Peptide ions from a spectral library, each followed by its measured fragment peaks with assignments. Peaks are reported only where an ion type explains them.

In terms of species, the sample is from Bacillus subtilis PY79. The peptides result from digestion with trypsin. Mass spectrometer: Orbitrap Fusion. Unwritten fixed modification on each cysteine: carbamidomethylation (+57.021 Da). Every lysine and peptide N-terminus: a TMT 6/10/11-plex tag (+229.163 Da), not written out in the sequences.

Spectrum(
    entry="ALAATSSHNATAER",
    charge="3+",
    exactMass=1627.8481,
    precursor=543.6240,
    Mz=[110.071,158.092,175.119,197.103,225.098,230.170,252.109,273.213,287.135,301.208,358.173,375.199,414.292,457.335,475.768,476.247,484.774,485.330,528.372,547.285,556.367,577.313,629.420,639.404,644.302,657.416,661.328,716.452,726.437,744.448,781.362,798.387,803.484,813.469,831.480,885.419,972.451,1073.499,1082.581,1144.540,1236.654,1628.858],
    y=[88,4,27,4,5,14,6,4,6,15,5,7,30,4,5,20,4,59,3,48,60,5,5,24,16,35,100,4,26,28,11,46,15,42,36,21,16,9,18,7,8,16],
    label=["imm(H)","y1-NH3","y1","int SH-CO","int SH","intact tag","int HN","a1","y2-NH3","b1","y3-NH3","y3","b2","a3","b8-H2O^2","y4","b8^2","b3","a4","y5","b4","b10^2","a5","b5-H2O","y6-NH3","b5","y6","a6","b6-H2O","b6","y7-NH3","y7","a7","b7-H2O","b7","y8","y9","y10","b9","y11","b11-H2O","precursor"]
)
Certainty: 99%

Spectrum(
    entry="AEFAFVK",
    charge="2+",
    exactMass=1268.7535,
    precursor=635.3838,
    Mz=[120.081,230.171,273.213,301.208,376.277,402.256,430.251,475.345,549.325,577.320,620.363,622.414,648.357,693.451,767.432,795.426,840.519,894.495,969.559,1269.764],
    y=[5,66,11,14,39,9,27,19,8,23,7,14,34,11,12,34,10,13,10,100],
    label=["imm(F)","intact tag","a1","b1","y1","a2","b2","y2","a3","b3","a4","y3","b4","y4","a5","b5","y5","b6","y6","precursor"]
)
Certainty: 99%

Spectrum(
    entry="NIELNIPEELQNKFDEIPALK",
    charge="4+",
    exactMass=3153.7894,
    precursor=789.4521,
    Mz=[120.081,141.103,169.098,199.108,227.103,228.135,230.171,344.214,356.147,376.277,429.304,457.299,469.231,489.362,558.347,560.399,586.342,657.452,671.431,699.427,734.406,749.404,785.474,813.469,898.560,926.553,1106.613,1632.968,1761.038,2229.254,2256.230,2385.268],
    y=[8,5,7,5,12,3,37,8,15,38,4,10,3,28,3,19,36,94,3,30,4,3,9,100,8,38,3,6,4,21,8,12],
    label=["imm(F)","int PA-CO","int PA","int PE-CO","int PE","int LN","intact tag","b1","int PEE","y1","a2","b2","int IPEE","y2","a3","y3","b3","y4","a4","b4","int NKFD","int KFDE","a5","b5","a6","b6","y15-NH3^2","y10","y11","y15","b15","b16"]
)
Certainty: 99%

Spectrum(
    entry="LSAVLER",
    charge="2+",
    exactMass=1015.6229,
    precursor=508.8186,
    Mz=[102.055,112.087,158.093,175.119,230.170,258.145,287.136,304.162,315.260,343.255,371.230,400.220,417.247,430.287,473.330,483.314,501.325,516.316,572.399,587.353,600.394,674.385,685.483,713.478,814.525,842.516,1016.632],
    y=[2,1,4,24,26,2,4,1,5,6,1,3,2,6,5,2,26,2,5,3,37,13,1,15,2,6,100],
    label=["imm(E)","imm(R-NH3)","y1-NH3","y1","intact tag","int SAV","y2-NH3","y2","a1","b1","int SAVL","y3-NH3","y3","b2","a3","b3-H2O","b3","y4","a4","y5","b4","y6","a5","b5","a6","b6","precursor"]
)
Certainty: 99%